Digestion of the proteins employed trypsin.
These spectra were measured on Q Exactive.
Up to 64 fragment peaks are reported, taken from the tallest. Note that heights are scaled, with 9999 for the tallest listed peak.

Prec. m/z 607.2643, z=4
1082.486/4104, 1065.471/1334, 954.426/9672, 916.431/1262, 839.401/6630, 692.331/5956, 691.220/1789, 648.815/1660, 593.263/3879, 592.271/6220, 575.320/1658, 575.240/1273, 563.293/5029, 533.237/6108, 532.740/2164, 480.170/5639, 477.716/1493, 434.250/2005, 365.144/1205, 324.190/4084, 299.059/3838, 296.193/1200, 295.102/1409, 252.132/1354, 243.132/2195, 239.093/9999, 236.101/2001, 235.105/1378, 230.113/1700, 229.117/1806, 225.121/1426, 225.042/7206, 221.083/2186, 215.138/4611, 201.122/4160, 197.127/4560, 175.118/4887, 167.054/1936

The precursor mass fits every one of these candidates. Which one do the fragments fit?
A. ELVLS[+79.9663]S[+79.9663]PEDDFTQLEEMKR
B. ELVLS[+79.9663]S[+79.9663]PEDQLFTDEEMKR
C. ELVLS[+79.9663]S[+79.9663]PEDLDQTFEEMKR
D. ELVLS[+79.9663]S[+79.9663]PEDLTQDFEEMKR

ELVLS[+79.9663]S[+79.9663]PEDLTQDFEEMKR, option D. Matched b and y ions: 6 for A, 6 for B, 8 for C and 11 for D.

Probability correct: 0.99
Marked peaks: {"954.426": "y7", "839.401": "y6", "592.271": "y9++", "533.237": "y8-NH3++", "692.331": "y5", "563.293": "y4", "175.118": "y1", "215.138": "a2", "201.122": "internal-DL-CO", "1082.486": "y8", "324.190": "b3-H2O", "243.132": "b2", "532.740": "y8-H2O++", "434.250": "y3", "229.117": "internal-DL", "230.113": "internal-TQ", "648.815": "y10++", "477.716": "y7++", "225.121": "b2-H2O", "1065.471": "y8-NH3"}